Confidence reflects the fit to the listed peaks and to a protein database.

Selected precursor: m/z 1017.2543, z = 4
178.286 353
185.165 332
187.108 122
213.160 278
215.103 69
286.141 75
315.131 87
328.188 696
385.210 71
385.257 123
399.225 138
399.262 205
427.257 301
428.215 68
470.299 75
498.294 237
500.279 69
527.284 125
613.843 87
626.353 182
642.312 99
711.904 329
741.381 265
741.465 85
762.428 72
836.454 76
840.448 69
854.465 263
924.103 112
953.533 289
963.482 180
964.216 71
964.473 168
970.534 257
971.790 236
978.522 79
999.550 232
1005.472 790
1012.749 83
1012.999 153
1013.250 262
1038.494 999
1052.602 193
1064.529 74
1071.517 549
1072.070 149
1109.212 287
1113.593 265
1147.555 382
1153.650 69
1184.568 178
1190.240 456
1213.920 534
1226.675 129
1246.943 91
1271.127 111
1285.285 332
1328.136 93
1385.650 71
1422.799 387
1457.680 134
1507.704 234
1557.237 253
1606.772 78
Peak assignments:
| m/z | ion |
|---|---|
| 185.17 | a2 |
| 187.11 | int VD-28 |
| 213.16 | b2 |
| 215.10 | int VD |
| 286.14 | int DVA |
| 315.13 | int AQD |
| 328.19 | b3 |
| 385.21 | int VDVA |
| 385.26 | y3 |
| 399.26 | a4 |
| 427.26 | b4 |
| 428.22 | int AQDL |
| 470.30 | a5 |
| 498.29 | b5 |
| 613.84 | y11(2+) |
| 626.35 | b6 |
| 711.90 | y13(2+) |
| 741.38 | b7 |
| 741.47 | y6 |
| 762.43 | y14(2+) |
| 836.45 | b8-18 |
| 854.47 | b8 |
| 924.10 | y25(3+) |
| 953.53 | b9 |
| 964.22 | y35(4+) |
| 964.47 | y35(4+) 13C |
| 970.53 | y9 |
| 971.79 | y26(3+) |
| 978.52 | y18(2+) |
| 1005.47 | y27(3+) |
| 1012.75 | prec-18(4+) |
| 1013.00 | prec-17(4+) |
| 1013.25 | prec-17(4+) 13C |
| 1038.49 | y28(3+) |
| 1052.60 | b10 |
| 1071.52 | y29(3+) |
| 1109.21 | y30(3+) |
| 1113.59 | y10 |
| 1147.56 | y31(3+) |
| 1153.65 | b11 |
| 1190.24 | y32(3+) |
| 1213.92 | y33(3+) |
| 1226.68 | y11 |
| 1246.94 | y34(3+) |
| 1285.29 | y35(3+) |
| 1328.14 | y24(2+) |
| 1385.65 | y25(2+) |
| 1422.80 | y13 |
| 1507.70 | y27(2+) |
| 1557.24 | y28(2+) |
| 1606.77 | y29(2+) |
Top hit: LVDVAQDLVVTE(me)DDC(cam)GTHEGIMMTPVIE(me)GGDVKEPLR
Estimated probability: 0.80
Other contenders: LVDVAQDLVVTED(me)DC(cam)GTHEGIMMTPVIE(me)GGDVKEPLR, 0.05; none of these, 0.15
Too few site-determining ions to place the modification firmly.
Protein: DNA-directed RNA polymerase subunit beta' (rpoC, P0A8T8)
Position in protein: 800-836
Species: Escherichia coli
Measured neutral mass: 4064.988 Da

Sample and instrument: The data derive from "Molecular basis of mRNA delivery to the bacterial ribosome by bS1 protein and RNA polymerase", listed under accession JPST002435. Species of origin: Escherichia coli. Whole-cell cross-linking of E. coli, RpoB pull-down, digestion, peptide size-exclusion chromatography fractionation; LC-MS/MS on Orbitrap Fusion Lumos. For digestion, trypsin was used. The peptide ions were fragmented by HCD; the mass spectrometer was Orbitrap Fusion Lumos.